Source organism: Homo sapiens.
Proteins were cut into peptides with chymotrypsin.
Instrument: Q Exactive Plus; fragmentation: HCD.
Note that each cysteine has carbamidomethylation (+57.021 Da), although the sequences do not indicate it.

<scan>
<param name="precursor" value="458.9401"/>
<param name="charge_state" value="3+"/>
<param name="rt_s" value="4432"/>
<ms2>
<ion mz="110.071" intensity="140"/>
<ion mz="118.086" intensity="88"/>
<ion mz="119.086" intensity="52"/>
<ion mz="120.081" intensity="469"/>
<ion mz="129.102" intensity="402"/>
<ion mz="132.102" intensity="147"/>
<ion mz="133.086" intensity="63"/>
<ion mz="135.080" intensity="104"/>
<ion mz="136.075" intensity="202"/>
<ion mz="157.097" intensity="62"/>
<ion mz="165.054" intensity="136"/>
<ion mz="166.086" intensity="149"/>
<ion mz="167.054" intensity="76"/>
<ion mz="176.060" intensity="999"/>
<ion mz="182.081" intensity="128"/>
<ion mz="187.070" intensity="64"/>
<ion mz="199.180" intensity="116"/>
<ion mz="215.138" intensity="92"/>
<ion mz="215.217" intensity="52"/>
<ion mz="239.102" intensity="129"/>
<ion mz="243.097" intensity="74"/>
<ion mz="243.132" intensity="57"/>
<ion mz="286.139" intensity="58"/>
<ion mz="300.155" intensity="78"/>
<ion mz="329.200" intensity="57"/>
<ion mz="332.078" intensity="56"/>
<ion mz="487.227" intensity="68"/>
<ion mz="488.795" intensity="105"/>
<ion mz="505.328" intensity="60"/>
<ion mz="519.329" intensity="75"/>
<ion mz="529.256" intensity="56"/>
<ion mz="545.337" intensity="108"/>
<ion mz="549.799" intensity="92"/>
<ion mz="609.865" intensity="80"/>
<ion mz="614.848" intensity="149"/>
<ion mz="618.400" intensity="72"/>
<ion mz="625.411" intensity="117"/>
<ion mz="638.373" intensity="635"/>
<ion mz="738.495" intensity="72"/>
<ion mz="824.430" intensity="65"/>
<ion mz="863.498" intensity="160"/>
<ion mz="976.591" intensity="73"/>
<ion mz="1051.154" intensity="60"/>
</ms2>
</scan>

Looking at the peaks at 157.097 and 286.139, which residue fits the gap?
Between the peaks lies a gap of 129.042, matching glutamate (E), for which the residue mass is 129.043.

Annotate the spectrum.
129.102 (a2); 136.075 (imm. Y); 157.097 (b2); 182.081 (y1); 239.102 (y2); 286.139 (b3); 300.155 (int GEI); 488.795 (y9²⁺); 545.337 (y10²⁺); 609.865 (y11²⁺); 638.373 (y12²⁺); 863.498 (y8); 976.591 (y9)

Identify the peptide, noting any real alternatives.
VGEIIGKRGIIGY
ID confidence: 99%

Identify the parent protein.
ATP synthase F(0) complex subunit g, mitochondrial (ATP5MG, O75964), residues 89 to 101.

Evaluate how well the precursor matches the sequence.
m/z calculated: 458.9416. Resulting error: -3.4 ppm.

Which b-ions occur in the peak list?
b2 and b3.

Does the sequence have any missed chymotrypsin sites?
None.